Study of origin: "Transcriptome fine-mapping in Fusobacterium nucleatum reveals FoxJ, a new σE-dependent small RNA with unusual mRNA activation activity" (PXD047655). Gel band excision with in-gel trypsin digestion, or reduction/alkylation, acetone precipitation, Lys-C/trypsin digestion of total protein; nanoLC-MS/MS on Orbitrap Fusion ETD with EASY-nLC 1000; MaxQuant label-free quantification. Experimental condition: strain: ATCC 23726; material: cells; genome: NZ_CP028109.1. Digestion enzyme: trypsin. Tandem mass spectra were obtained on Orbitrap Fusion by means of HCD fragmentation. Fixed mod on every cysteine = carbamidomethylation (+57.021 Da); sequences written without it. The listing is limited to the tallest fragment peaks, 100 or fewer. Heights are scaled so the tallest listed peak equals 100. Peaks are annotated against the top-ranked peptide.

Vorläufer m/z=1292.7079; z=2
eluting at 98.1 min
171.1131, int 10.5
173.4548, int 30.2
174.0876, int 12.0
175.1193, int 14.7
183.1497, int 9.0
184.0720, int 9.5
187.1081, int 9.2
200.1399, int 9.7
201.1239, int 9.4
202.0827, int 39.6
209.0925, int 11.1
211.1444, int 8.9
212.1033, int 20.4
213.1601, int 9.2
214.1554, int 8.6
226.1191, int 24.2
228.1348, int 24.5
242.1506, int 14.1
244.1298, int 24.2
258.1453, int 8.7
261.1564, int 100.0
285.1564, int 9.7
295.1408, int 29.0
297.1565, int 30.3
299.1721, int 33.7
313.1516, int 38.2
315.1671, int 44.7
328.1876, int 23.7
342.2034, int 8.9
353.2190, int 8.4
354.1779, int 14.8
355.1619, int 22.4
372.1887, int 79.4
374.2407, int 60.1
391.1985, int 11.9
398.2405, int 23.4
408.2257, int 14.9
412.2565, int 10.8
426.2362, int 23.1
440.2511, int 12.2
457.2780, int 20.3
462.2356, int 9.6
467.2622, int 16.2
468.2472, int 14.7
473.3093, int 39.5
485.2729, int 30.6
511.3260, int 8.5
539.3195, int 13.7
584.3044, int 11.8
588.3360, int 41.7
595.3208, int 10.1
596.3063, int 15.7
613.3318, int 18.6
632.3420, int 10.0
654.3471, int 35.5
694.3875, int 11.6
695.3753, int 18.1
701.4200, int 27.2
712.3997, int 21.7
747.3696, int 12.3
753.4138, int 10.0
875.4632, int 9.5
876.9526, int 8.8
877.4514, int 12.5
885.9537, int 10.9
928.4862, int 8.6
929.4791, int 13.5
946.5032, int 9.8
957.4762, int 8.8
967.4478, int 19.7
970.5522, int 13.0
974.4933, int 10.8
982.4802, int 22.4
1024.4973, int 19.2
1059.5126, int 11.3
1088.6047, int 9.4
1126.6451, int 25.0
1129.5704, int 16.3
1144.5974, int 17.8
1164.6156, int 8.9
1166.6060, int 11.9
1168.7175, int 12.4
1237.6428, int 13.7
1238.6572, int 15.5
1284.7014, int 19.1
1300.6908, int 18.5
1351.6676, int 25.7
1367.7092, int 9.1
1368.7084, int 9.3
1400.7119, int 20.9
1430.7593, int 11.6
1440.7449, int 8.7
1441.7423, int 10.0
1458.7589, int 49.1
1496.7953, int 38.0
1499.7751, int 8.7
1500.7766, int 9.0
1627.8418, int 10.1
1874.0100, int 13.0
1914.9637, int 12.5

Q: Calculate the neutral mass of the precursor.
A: 2583.401 Da, i.e. (m/z − 1.00728) × 2.

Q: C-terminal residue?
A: It is lysine (K).

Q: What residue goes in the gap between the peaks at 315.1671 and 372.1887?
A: gap=57.0216; residue=glycine (G); residue mass=57.0215

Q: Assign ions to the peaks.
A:
- 261.1564: y2 +NK
- 374.2407: y3 +I
- 473.3093: y4 +V
- 588.3360: y5 +D
- 701.4200: y6 +I
- 1126.6451: y10
- 1496.7953: y14
- 202.0827: b2 +NS
- 315.1671: b3 +I
- 372.1887: b4 +G
- 485.2729: b5 +I
- 613.3318: b6 +Q
- 712.3997: b7 +V
- 875.4632: b8 +Y
- 946.5032: b9 +A
- 1088.6047: b10 +K[+14.0157]
- 1300.6908: b12 +PD
- 1458.7589: b14 +SA
- 885.9537: b17^2 +PNT
- 244.1298: y2-17
- 184.0720: b2-18
- 297.1565: b3-18
- 354.1779: b4-18
- 355.1619: b4-17
- 467.2622: b5-18
- 468.2472: b5-17
- 595.3208: b6-18
- 596.3063: b6-17
- 694.3875: b7-18
- 695.3753: b7-17
- 928.4862: b9-18
- 929.4791: b9-17
- 1440.7449: b14-18
- 1441.7423: b14-17
- 876.9526: b17-18^2
- 174.0876: a2
- 457.2780: a5
- 1430.7593: a14
- 171.1131: IG internal
- 200.1399: QV-28 internal
- 201.1239: SI internal
- 212.1033: PN internal
- 213.1601: VI internal
- 214.1554: AK[+14.0157] internal
- 228.1348: QV internal
- 242.1506: IQ internal
- 258.1453: SIG internal
- 295.1408: PNT-18 internal
- 299.1721: GIQ internal
- 313.1516: PNT internal
- 328.1876: IDV internal
- 342.2034: IID internal
- 391.1985: QVY internal
- 398.2405: GIQV internal
- 412.2565: IGIQ internal
- 426.2362: AK[+14.0157]PD internal
- 462.2356: QVYA internal
- 539.3195: PNTII internal
- 654.3471: PNTIID internal
- 877.4514: b17-18^2 13C

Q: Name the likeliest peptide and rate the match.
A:
  NSIGIQVYAK[+14.0157]PDSAPNTIIDVINK - fairly confident